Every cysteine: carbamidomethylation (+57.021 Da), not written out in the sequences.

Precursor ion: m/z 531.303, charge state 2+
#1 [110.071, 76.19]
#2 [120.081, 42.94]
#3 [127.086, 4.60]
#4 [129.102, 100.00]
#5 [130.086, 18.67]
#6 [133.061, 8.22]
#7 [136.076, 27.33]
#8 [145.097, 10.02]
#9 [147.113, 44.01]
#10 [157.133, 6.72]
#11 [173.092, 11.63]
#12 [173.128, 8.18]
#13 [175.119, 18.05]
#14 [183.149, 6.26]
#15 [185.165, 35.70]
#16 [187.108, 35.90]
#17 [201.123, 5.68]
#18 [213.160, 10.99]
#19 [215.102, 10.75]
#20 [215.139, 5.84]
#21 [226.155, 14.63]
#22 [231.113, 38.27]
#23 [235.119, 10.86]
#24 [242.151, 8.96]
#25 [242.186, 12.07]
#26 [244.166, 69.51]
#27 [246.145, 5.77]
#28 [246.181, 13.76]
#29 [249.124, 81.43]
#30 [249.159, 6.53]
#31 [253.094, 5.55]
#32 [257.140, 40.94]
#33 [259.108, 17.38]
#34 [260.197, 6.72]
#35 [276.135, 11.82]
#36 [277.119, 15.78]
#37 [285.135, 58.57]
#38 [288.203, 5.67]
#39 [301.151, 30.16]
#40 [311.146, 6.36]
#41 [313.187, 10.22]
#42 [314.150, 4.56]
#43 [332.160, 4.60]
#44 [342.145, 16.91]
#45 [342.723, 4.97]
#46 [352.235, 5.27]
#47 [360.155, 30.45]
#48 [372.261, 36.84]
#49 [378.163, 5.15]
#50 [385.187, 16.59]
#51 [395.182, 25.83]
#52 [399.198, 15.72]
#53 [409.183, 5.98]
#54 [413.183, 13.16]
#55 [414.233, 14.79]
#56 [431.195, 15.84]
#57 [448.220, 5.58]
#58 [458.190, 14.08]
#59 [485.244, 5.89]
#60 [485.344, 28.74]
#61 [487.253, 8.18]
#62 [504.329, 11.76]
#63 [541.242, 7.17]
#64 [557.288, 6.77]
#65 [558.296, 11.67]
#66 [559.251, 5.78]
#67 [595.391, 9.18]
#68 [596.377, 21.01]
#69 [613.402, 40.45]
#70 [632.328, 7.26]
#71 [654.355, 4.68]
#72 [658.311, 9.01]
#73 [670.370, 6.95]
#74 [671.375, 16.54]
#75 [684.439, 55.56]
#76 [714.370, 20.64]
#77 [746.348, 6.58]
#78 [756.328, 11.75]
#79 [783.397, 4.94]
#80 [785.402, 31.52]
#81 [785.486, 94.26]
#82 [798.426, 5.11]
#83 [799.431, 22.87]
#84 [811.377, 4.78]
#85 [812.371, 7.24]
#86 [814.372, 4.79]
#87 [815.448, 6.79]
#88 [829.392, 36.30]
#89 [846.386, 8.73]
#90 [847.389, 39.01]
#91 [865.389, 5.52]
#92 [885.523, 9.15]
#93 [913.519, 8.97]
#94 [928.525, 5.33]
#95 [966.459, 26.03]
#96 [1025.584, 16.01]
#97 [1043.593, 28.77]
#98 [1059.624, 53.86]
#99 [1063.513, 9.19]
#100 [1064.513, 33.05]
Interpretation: EFTAQIKPK
Estimated confidence: 99%
Modifications: none; Intensity explained: 41%; Bonds covered: 7 of 8; Stretches of unproven order: E1-F2
Ions assigned:
y1: 147.113
y2: 244.166
y3: 372.261
y4: 485.344
y5: 613.402
y6: 684.439
y6^2: 342.723
y7: 785.486
b2: 277.119
b3: 378.163
y1-18: 129.102
y1-17: 130.086
y2-18: 226.155
y5-17: 596.377
b2-18: 259.108
b3-18: 360.155
b4-18: 431.195
b5-18: 559.251
a2: 249.124
int. TAQ: 301.151
int. AQI: 313.187
int. TAQI: 414.233
int. FTAQ: 448.220
imm(F): 120.081

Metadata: Digestion of the proteins employed trypsin. Note that the instrument was Orbitrap Exploris 480.